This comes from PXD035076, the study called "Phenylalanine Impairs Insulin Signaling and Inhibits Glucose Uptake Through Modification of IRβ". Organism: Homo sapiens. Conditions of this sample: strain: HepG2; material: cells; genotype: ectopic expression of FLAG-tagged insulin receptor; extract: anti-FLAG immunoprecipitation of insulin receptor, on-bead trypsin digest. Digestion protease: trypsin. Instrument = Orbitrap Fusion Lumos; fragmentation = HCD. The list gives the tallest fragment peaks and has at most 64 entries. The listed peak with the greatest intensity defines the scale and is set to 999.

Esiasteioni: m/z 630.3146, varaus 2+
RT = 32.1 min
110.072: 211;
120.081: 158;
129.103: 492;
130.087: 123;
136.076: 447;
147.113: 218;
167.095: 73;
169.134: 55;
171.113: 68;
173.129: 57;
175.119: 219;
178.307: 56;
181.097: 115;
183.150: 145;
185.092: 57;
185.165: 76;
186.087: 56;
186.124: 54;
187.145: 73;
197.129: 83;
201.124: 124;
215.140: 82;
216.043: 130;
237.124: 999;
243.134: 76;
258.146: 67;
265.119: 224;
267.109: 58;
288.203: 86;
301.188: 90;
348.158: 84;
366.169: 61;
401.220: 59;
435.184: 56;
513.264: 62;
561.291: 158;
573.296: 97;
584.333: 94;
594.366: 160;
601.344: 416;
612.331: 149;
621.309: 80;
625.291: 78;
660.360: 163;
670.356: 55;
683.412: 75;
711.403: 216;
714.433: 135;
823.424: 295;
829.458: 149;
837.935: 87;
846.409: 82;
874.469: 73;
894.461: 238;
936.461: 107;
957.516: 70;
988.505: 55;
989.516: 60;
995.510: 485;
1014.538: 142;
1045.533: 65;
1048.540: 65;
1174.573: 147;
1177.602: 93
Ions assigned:
- 147.113: y1
- 561.291: y4
- 660.360: y5
- 823.424: y6
- 894.461: y7
- 995.510: y8
- 265.119: b2
- 366.169: b3
- 129.103: y1-H2O
- 130.087: y1-NH3
- 258.146: y2-H2O
- 348.158: b3-H2O
- 237.124: a2
- 621.309: precursor-H2O++
- 136.076: Imm-Y
Call: TYTAYVD(cam)LEK - more likely than not, 70%; something unlisted - less likely, 30%
Precursor neutral mass: 1258.615 Da